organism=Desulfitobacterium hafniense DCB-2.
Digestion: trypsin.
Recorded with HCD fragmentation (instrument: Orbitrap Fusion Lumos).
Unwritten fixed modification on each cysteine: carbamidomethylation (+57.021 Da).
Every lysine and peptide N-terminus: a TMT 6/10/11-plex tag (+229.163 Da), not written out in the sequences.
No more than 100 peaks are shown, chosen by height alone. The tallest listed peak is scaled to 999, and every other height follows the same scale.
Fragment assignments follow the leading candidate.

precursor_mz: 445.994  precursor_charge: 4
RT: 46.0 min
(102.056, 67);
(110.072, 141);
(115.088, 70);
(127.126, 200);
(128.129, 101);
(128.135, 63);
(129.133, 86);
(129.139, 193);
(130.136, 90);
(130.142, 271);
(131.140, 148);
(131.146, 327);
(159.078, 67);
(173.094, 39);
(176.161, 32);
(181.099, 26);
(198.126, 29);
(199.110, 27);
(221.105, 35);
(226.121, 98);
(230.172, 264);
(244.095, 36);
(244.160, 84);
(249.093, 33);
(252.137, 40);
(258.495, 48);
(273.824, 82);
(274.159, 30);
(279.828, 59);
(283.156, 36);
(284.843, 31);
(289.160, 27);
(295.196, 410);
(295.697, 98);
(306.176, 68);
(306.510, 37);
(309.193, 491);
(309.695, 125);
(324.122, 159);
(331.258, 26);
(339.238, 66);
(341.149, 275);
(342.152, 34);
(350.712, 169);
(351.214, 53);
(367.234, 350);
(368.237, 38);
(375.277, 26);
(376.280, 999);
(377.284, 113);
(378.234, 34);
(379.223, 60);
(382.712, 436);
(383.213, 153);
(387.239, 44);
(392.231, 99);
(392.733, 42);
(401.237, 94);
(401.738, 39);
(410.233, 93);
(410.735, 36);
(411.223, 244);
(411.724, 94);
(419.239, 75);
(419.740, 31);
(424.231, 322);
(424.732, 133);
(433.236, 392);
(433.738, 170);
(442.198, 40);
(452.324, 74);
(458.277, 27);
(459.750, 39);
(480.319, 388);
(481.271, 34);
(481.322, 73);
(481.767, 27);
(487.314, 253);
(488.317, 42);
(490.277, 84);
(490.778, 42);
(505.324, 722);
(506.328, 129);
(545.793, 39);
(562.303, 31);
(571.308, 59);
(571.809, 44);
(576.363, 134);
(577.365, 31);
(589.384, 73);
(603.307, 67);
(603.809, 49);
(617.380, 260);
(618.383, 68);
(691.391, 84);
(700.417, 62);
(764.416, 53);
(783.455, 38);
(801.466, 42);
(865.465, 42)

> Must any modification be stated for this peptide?
Yes. Modification list: oxidation on M4.

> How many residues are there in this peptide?
The peptide is 11 residues long.

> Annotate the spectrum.
y1	376.28
y2	505.32
y3	576.36
y4	691.39
y5(2+)	410.23
b1	367.23
b2	480.32
b3	617.38
b3(2+)	309.19
b4	764.42
b4(2+)	382.71
b5	865.47
b5(2+)	433.24
b5(3+)	289.16
b7(2+)	545.79
b8(2+)	603.31
y2-H2O	487.31
y2-H2O(2+)	244.16
b4-CH4SO	700.42
b5-CH4SO	801.47
b5-H2O(2+)	424.23
a1	339.24
a2	452.32
a3	589.38
TP-H2O internal	181.10
PQ-CO internal	198.13
TP internal	199.11
PQ internal	226.12
QD internal	244.10
M[+15.9949]T internal	249.09
PQD internal	341.15
TPQD internal	442.20
Imm-E	102.06
Imm-H	110.07
cleaved tag	230.17
tag reporter	127.13
tag reporter	128.13
tag reporter	128.14
tag reporter	129.13
tag reporter	129.14
tag reporter	130.14
tag reporter	130.14
tag reporter	131.14
tag reporter	131.15
b3(2+)+i	309.70
PQD internal+i	342.15
b1+i	368.24
y1+i	377.28
b4(2+)+i	383.21
y5(2+)+i	410.74
b5-H2O(2+)+i	424.73
b5(2+)+i	433.74
b2+i	481.32
y2-H2O+i	488.32
y2+i	506.33
y3+i	577.37
b8(2+)+i	603.81
b3+i	618.38

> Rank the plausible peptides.
HIHM[+15.9949]TPQDAEK (99%)